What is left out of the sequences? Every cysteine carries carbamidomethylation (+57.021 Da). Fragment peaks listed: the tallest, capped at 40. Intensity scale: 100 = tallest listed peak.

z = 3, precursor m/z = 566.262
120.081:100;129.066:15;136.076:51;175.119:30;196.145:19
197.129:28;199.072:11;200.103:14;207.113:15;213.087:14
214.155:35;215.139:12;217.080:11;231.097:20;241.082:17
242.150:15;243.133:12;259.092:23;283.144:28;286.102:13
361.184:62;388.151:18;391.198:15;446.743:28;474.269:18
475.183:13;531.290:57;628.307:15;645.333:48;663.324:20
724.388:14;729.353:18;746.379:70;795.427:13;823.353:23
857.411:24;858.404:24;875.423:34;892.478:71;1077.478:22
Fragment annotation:
- 175.12: y1 +R
- 361.18: y3 +GE
- 474.27: y4 +L
- 531.29: y5 +G
- 645.33: y6 +N
- 746.38: y7 +T
- 875.42: y8 +E
- 259.09: b2 +EE
- 628.31: y6-NH3
- 729.35: y7-NH3
- 857.41: y8-H2O
- 858.40: y8-NH3
- 241.08: b2-H2O
- 388.15: b3-H2O
- 475.18: b4-H2O
- 231.10: a2
- 199.07: internal SE-H2O
- 215.14: internal EI-CO
- 217.08: internal SE
- 243.13: internal EI
- 120.08: Imm-F
Proposed sequence: EEFSSEIETNGLGER (high)
Modifications: none
Molecular formula: C70H109N19O30
Monoisotopic mass: 1695.7588 Da
Cleavages seen: 8 of 14
Residues whose order the peaks leave open: F3-I7, G13-E14

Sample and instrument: Protease used: trypsin. MS2 fragmentation method: HCD.